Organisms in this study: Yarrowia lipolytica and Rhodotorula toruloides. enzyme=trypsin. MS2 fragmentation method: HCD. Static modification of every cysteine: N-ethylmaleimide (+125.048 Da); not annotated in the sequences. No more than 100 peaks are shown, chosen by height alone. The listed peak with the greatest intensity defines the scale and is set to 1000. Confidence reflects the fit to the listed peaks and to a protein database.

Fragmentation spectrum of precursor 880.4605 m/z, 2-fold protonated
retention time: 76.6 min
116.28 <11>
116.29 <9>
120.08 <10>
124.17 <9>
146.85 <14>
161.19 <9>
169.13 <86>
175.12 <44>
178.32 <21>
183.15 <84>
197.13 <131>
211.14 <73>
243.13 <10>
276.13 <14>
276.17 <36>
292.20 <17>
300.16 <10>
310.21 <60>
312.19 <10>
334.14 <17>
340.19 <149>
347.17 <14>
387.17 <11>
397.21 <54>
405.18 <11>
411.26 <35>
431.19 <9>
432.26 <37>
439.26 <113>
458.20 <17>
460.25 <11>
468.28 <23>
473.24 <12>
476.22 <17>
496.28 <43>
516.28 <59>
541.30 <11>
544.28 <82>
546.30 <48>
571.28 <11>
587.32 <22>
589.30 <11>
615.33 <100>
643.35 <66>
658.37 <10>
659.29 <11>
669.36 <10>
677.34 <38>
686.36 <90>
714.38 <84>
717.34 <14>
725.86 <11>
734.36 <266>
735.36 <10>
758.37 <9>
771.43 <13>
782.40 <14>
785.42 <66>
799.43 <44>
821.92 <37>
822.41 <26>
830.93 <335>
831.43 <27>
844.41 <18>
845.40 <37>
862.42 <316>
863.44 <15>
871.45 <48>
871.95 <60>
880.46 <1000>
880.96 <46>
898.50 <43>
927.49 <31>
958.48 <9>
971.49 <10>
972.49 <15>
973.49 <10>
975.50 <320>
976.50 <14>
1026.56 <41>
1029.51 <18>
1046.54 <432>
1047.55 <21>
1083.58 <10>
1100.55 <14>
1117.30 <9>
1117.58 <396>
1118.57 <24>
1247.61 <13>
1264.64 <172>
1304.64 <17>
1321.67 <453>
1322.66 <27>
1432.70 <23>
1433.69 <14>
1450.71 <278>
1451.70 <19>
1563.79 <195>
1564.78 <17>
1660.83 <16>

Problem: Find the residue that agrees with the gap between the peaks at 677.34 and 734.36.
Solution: Observed difference: 57.02. Matching residue: glycine (G). Residue mass: 57.02.

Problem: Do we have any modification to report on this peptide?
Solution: No modification to report.

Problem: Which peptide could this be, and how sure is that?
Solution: VPLEGFAALQGMNGVTR (99%)

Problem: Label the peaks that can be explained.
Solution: 175.12 [y1+ +R]; 276.17 [y2+ +T]; 432.26 [y4+ +GV]; 546.30 [y5+ +N]; 677.34 [y6+ +M]; 734.36 [y7+ +G]; 862.42 [y8+ +Q]; 975.50 [y9+ +L]; 1046.54 [y10+ +A]; 1117.58 [y11+ +A]; 1264.64 [y12+ +F]; 1321.67 [y13+ +G]; 1450.71 [y14+ +E]; 725.86 [y14++]; 1563.79 [y15+ +L]; 782.40 [y15++]; 830.93 [y16++ +P]; 197.13 [b2+ +VP]; 310.21 [b3+ +L]; 439.26 [b4+ +E]; 496.28 [b5+ +G]; 643.35 [b6+ +F]; 714.38 [b7+ +A]; 785.42 [b8+ +A]; 898.50 [b9+ +L]; 1026.56 [b10+ +Q]; 1083.58 [b11+ +G]; 717.34 [y7-NH3+]; 844.41 [y8-H2O+]; 845.40 [y8-NH3+]; 958.48 [y9-NH3+]; 1029.51 [y10-NH3+]; 1100.55 [y11-NH3+]; 1247.61 [y12-NH3+]; 1304.64 [y13-NH3+]; 1432.70 [y14-H2O+]; 821.92 [y16-H2O++]; 292.20 [b3-H2O+]; 169.13 [a2+]; 411.26 [a4+]; 468.28 [a5+]; 871.45 [p-H2O++]; 871.95 [p-NH3++]; 880.46 [p++]; 183.15 [internal-PL-CO]; 211.14 [internal-PL]; 243.13 [internal-LE]; 276.13 [internal-GFA]; 300.16 [internal-LEG]; 334.14 [internal-EGF]; 340.19 [internal-PLE]; 347.17 [internal-GFAA]; 397.21 [internal-PLEG]; 405.18 [internal-EGFA]; 544.28 [internal-PLEGF]; 120.08 [F immonium]; 735.36 [y7+ iso1]; 831.43 [y16++ iso1]; 880.96 [p++ iso1]; 976.50 [y9+ iso1]; 1047.55 [y10+ iso1]; 1118.57 [y11+ iso1]; 1322.66 [y13+ iso1]; 1433.69 [y14-H2O+ iso1]; 1451.70 [y14+ iso1]; 1564.78 [y15+ iso1]

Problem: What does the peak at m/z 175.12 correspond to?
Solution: m/z: 175.12 | Ion: y1+ | Description: the last residue (R), charge 1+

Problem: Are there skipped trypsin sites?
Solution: No.

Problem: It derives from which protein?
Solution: HECT-type E3 ubiquitin transferase (RHTO0S_10e05402g, A0A061B5C4, Rhodotorula toruloides), residues 3752 to 3768 (other genes whose proteins hold it: 2).

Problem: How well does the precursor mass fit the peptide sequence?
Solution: Taking 880.4616 as the calculated m/z, the error equals -1.3 ppm.